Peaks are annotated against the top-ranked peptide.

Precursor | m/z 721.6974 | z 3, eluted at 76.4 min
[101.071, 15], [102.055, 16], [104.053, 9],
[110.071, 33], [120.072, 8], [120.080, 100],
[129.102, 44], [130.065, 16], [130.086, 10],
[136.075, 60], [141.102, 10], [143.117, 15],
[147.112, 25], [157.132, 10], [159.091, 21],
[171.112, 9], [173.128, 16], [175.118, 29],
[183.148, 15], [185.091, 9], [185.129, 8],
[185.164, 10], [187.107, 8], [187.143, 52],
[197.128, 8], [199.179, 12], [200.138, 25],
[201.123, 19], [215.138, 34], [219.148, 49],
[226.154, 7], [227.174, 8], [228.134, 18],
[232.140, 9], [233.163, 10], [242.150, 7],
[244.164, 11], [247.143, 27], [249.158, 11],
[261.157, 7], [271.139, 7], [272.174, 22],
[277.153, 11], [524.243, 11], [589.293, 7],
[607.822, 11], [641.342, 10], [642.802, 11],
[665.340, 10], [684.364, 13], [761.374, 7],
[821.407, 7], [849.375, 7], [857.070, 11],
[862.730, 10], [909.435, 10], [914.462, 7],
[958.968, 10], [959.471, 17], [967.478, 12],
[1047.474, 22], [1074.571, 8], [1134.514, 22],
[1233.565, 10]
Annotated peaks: y1 (175.118) | y7 (849.375) | y9 (1047.474) | y9²⁺ (524.243) | y10 (1134.514) | y11 (1233.565) | y16²⁺ (909.435) | y17²⁺ (958.968) | b2 (247.143) | a2 (219.148) | internal GLG (228.134) | imm(E) (102.055) | imm(M) (104.053) | imm(F) (120.080) | y17²⁺+i (959.471)
Candidate: FVVGLGDK[GG]VSPTDIEEGMR
Probability correct: 90%
Molecular formula: C93H151N25O32S | Calculated monoisotopic mass: 2162.0678 Da | Matched intensity: 33% | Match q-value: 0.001 | Precursor neutral mass: 2162.070 Da

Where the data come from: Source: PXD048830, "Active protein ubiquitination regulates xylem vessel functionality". Source organism: Arabidopsis thaliana. Sample conditions: material: seedling; treatment: dexamethasone (DEX); dose: 10 uM; time: 6 h; medium: Murashige and Skoog medium; extract: ubiquitin remnant (K-ε-GG) peptide immunoprecipitation. The digestion used trypsin. Data were collected with HCD fragmentation on Q Exactive Plus.